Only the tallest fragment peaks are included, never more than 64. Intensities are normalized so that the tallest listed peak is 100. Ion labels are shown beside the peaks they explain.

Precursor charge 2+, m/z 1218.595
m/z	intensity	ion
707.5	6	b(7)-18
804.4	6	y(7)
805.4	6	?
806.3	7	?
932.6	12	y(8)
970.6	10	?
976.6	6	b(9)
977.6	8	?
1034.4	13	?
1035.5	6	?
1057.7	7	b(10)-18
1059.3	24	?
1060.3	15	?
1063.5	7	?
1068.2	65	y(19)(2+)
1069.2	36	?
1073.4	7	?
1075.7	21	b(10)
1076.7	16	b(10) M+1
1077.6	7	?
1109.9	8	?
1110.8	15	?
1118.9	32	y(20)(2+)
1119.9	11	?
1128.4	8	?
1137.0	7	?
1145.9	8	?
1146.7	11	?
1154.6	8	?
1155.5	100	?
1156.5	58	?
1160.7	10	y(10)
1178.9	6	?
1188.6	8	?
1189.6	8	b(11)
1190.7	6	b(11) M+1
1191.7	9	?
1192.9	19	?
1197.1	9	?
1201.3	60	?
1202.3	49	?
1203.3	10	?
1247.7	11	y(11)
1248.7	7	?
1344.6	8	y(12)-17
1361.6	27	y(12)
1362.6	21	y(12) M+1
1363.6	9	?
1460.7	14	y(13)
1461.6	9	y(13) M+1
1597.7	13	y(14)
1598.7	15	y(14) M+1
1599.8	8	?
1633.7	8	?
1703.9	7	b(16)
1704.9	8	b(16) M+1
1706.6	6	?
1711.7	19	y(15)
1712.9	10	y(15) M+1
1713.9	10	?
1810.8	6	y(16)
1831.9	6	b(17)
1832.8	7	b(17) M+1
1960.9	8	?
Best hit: VTTPQVVNHVNSNNQAQQMAQK
Chance of being right: 90%
Modified residues: none | Chemical formula: C100H166N34O35S | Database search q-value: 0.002 | Neutral mass: 2435.175 Da | Peptide ends: one end was not made by the enzyme | Order not shown by the fragments: V1-T2, P4-V6, Q18-K22

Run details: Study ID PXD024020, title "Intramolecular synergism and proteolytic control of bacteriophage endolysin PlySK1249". The study's record names Streptococcus agalactiae FSL S3-026 and Streptococcus dysgalactiae subsp. equisimilis SK1249. The study examines how the multidomain architecture of the Streptococcus dysgalactiae phage endolysin PlySK1249 (amidase, LysM binding and CHAP endopeptidase domains) contributes to lysis and how host cell wall proteases cleave it. LC-MS/MS was used for three purposes: peptidoglycan digests from the full enzyme and truncated constructs, gel bands of proteolysed endolysin, and size-exclusion fractions of a cell wall protein extract, to identify the proteases. The enzyme used for digestion was trypsin. Fragment tolerance: 0.5 m/z.